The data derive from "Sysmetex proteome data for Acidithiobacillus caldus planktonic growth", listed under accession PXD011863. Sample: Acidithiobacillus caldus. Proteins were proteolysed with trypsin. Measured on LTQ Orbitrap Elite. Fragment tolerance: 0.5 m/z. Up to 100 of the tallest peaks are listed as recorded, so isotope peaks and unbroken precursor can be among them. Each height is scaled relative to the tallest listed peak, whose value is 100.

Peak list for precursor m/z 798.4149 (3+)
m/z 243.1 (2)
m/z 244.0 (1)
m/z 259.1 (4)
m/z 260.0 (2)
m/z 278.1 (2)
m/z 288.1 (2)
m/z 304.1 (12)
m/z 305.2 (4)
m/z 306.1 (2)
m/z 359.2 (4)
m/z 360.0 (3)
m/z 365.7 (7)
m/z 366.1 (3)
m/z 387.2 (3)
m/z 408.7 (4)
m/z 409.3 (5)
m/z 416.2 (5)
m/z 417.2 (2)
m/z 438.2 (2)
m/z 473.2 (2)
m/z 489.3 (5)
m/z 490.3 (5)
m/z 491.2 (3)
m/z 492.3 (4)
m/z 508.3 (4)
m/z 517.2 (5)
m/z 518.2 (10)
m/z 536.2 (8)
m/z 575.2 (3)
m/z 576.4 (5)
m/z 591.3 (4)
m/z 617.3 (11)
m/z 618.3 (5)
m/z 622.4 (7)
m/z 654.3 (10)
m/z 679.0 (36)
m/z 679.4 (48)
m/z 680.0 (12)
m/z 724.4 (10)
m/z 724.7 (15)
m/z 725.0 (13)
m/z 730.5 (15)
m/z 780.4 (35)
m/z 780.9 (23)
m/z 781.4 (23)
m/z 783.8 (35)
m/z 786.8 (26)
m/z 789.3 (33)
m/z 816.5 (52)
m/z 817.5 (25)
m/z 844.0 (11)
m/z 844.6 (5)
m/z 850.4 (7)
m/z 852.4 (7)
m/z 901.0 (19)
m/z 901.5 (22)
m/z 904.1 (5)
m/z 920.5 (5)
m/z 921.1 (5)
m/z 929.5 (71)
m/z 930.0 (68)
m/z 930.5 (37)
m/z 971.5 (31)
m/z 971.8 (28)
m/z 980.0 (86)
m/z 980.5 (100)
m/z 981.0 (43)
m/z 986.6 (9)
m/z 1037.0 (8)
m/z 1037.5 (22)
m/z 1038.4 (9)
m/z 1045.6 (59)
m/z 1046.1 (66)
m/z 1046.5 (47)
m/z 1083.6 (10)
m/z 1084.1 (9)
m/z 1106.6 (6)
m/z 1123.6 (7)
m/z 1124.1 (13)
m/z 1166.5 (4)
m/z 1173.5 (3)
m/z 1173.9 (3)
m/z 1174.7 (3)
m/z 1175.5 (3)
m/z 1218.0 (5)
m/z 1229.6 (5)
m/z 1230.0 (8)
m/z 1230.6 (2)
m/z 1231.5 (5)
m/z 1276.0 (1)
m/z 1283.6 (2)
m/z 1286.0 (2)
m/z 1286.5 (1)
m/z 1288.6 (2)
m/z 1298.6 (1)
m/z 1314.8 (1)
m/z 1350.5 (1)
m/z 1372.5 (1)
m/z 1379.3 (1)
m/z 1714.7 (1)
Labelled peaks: 278.1 y2, 816.5 y7, 408.7 y7^2, 986.6 y9, 622.4 y11^2, 679.0 y12^2, 844.0 y15^2, 901.5 y16^2, 980.0 y18^2, 1045.6 y19^2, 730.5 y20^3, 1123.6 y21^2, 304.1 b3, 536.2 b5, 1037.5 b10, 789.3 b15^2, 359.2 y3-H2O, 920.5 y17-H2O^2, 518.2 b5-H2O, 575.2 b6-H2O, 1288.6 b12-H2O, 508.3 a5, 780.4 y14^2 or b15-H2O^2, 929.5 y8 or y17^2, 817.5 y7 isotope, 1038.4 b10 isotope
Peptide call: FGVMTGNQSDLRTGLPIQTVMK (prob. 99%)
Cleavages seen: 12 of 21
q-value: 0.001
Protein match: Probable inorganic carbon transporter subunit DabA (dabA, A0A1E7YQI7)
Protein's organism: Acidithiobacillus caldus
Residues whose order the peaks leave open: Q8-D10, R12-T13, G14-L15, P16-V20, M21-K22